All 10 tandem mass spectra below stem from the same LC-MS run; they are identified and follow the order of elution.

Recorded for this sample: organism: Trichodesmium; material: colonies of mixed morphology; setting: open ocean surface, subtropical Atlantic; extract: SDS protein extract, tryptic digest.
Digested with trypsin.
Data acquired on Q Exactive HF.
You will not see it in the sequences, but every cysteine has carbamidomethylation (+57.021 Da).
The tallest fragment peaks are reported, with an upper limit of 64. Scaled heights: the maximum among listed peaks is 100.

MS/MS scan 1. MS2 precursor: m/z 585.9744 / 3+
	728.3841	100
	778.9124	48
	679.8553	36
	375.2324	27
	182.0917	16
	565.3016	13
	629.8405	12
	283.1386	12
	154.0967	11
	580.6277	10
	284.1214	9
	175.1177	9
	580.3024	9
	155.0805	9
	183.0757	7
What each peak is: 175.1177 -> y1 +R; 375.2324 -> y3 +VT; 565.3016 -> y9 2+; 679.8553 -> y11 2+ +TQ; 728.3841 -> y12 2+ +P; 778.9124 -> y13 2+ +T; 182.0917 -> b2-H2O; 183.0757 -> b2-NH3; 283.1386 -> b3-H2O; 284.1214 -> b3-NH3; 580.3024 -> parent-NH3 3+
Peptide: QATPTQNQLRQDVTR (strong)
Cleavages seen: 6 of 14

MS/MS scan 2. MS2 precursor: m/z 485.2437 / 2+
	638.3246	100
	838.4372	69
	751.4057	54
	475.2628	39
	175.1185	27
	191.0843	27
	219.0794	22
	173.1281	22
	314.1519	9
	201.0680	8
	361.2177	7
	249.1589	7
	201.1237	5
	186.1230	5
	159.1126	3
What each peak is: 175.1185 -> y1 +R; 361.2177 -> y3 +SV; 475.2628 -> y4 +N; 638.3246 -> y5 +Y; 751.4057 -> y6 +I; 838.4372 -> y7 +S; 219.0794 -> b2 +MS; 201.0680 -> b2-H2O; 314.1519 -> b3-H2O; 191.0843 -> a2; 173.1281 -> internal SI-CO; 201.1237 -> internal SI
Peptide: MSIYNSVR (very strong)
Cleavages seen: 6 of 7

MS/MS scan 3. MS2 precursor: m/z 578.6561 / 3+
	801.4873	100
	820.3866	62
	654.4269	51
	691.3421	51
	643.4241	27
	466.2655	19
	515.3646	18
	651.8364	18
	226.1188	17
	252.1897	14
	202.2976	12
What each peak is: 515.3646 -> y4; 643.4241 -> y5 +Q; 801.4873 -> y7 +SA; 691.3421 -> b6; 820.3866 -> b7 +E
Peptide: KQFASEEISAQVLRK (strong)
Cleavages seen: 5 of 14

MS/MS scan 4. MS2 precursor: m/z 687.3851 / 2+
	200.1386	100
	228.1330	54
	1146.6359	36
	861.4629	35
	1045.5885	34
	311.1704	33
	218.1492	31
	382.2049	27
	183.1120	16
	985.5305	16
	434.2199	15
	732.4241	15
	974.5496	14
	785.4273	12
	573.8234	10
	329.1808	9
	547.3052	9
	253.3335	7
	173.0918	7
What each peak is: 218.1492 -> y2 +AK; 434.2199 -> y4 +SE; 547.3052 -> y5 +I; 732.4241 -> y7 +GK; 861.4629 -> y8 +E; 974.5496 -> y9 +L; 1045.5885 -> y10 +A; 1146.6359 -> y11 +T; 573.8234 -> y11 2+; 228.1330 -> b2 +NL; 329.1808 -> b3 +T; 311.1704 -> b3-H2O; 382.2049 -> b4-H2O; 200.1386 -> a2; 173.0918 -> internal TA
Peptide: NLTALEGKISEAK (very strong)
Cleavages seen: 8 of 12

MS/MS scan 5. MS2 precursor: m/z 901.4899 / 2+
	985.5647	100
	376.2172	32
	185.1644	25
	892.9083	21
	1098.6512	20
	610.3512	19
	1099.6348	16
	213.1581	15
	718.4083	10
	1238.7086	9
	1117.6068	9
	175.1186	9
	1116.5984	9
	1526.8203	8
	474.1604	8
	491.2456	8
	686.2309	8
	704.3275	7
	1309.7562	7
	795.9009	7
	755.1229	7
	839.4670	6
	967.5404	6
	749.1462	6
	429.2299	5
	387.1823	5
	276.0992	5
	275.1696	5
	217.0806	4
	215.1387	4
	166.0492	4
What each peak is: 275.1696 -> y3 +GAK; 376.2172 -> y4 +T; 491.2456 -> y5 +D; 718.4083 -> y7 +KV; 985.5647 -> y10 +PGI; 1098.6512 -> y11 +I; 213.1581 -> b2 +VI; 429.2299 -> b4 +TD; 704.3275 -> b7 +AGM(ox); 967.5404 -> y10-H2O; 1238.7086 -> y13-CH4SO; 185.1644 -> a2; 215.1387 -> internal IT; 217.0806 -> internal TD; 276.0992 -> internal AGM(ox); 610.3512 -> internal PGIKVD
Peptide: VITDAGM(ox)IPGIKVDTGAK (strong)
Cleavages seen: 8 of 17

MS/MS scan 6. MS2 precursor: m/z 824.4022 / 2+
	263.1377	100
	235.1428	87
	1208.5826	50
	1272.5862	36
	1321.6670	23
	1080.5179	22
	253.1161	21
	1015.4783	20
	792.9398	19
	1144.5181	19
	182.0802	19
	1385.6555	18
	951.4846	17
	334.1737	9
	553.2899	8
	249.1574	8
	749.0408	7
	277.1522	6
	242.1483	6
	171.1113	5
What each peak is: 182.0802 -> y1 +Y; 253.1161 -> y2 +A; 1015.4783 -> y9; 1144.5181 -> y10 +E; 1272.5862 -> y12 +GA; 1385.6555 -> y13 +L; 263.1377 -> b2 +VY; 951.4846 -> y9-CH4SO; 1080.5179 -> y10-CH4SO; 1208.5826 -> y12-CH4SO; 1321.6670 -> y13-CH4SO; 235.1428 -> a2; 171.1113 -> internal LG; 242.1483 -> internal LGA; 249.1574 -> internal YL-CO; 277.1522 -> internal YL; 334.1737 -> internal YLG
Peptide: VYLGAETTRSM(ox)GLAY (strong)
Cleavages seen: 6 of 14

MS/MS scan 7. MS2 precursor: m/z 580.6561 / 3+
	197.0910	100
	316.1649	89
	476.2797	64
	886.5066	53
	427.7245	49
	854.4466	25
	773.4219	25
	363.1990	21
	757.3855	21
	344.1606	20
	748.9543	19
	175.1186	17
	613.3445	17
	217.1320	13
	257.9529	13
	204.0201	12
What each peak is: 175.1186 -> y1 +R; 363.1990 -> y3 +ST; 476.2797 -> y4 +I; 613.3445 -> y5 +H; 757.3855 -> y7 +GS; 854.4466 -> y8 +P; 427.7245 -> y8 2+; 773.4219 -> b7; 886.5066 -> b8 +I
Peptide: IEGLRGFIPGSHISTR (strong)
Cleavages seen: 7 of 15

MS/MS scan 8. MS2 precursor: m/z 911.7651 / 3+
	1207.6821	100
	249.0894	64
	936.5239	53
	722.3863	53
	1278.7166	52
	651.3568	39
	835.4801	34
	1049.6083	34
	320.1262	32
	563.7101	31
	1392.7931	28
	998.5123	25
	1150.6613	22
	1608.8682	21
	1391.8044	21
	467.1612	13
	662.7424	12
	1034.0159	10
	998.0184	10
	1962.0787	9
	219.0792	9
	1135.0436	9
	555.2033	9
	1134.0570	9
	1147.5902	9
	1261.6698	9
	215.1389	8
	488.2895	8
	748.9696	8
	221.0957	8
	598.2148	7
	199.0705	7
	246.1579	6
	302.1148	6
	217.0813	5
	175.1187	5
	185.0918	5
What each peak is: 175.1187 -> y1 +R; 246.1579 -> y2 +A; 488.2895 -> y4 +NK; 651.3568 -> y5 +Y; 722.3863 -> y6 +A; 835.4801 -> y7 +L; 936.5239 -> y8 +T; 1049.6083 -> y9 +L; 1150.6613 -> y10 +T; 1207.6821 -> y11 +G; 1278.7166 -> y12 +A; 1391.8044 -> y13 +L; 998.0184 -> y19 2+; 1134.0570 -> y22 2+ +SNA; 249.0894 -> b2 +M(ox)T; 320.1262 -> b3 +A; 467.1612 -> b4 +M(ox); 1261.6698 -> y12-NH3; 185.0918 -> b2-CH4SO; 302.1148 -> b3-H2O; 221.0957 -> a2; 199.0705 -> internal SE-H2O; 215.1389 -> internal TL; 217.0813 -> internal SE; 219.0792 -> internal AM(ox)
Peptide: M(ox)TAM(ox)SNASDNASELAGTLTLAYNKAR (very strong)
Cleavages seen: 16 of 25

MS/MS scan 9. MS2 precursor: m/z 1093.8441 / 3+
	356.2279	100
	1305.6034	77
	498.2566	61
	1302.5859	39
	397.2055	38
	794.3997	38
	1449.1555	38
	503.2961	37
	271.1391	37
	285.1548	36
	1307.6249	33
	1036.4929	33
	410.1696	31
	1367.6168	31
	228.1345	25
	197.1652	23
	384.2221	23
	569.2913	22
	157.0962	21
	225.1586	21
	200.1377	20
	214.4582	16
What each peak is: 397.2055 -> y3 +YSK; 498.2566 -> y4 +T; 569.2913 -> y5 +A; 794.3997 -> y8 +GPA; 1036.4929 -> y10 +NQ; 1305.6034 -> y13 +GPD; 157.0962 -> b2 +GV; 271.1391 -> b4 +GG; 384.2221 -> b5 +I; 356.2279 -> a5; 228.1345 -> internal GGI; 410.1696 -> internal FFD
Peptide: GVGGIFFDYQDGQGELYKGPDNQGPAATYSK (strong)
Cleavages seen: 9 of 30

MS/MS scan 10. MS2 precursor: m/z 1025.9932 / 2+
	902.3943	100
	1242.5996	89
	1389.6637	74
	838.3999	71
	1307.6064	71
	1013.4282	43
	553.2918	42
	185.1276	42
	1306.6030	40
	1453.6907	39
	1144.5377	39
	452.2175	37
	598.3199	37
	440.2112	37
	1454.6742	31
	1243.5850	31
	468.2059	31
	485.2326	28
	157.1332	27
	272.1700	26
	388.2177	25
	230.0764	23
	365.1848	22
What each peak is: 365.1848 -> y3 +M(ox)AK; 452.2175 -> y4 +S; 902.3943 -> y8; 1306.6030 -> y11 +YLQ; 185.1276 -> b2 +AL; 485.2326 -> b5 +ADN; 598.3199 -> b6 +L; 388.2177 -> y4-CH4SO; 838.3999 -> y8-CH4SO; 1013.4282 -> y9-NH3; 1242.5996 -> y11-CH4SO; 1389.6637 -> y12-CH4SO; 468.2059 -> b5-NH3; 157.1332 -> a2; 230.0764 -> internal DN
Peptide: ALADNLFYLQGTYESM(ox)AK (strong)
Cleavages seen: 7 of 17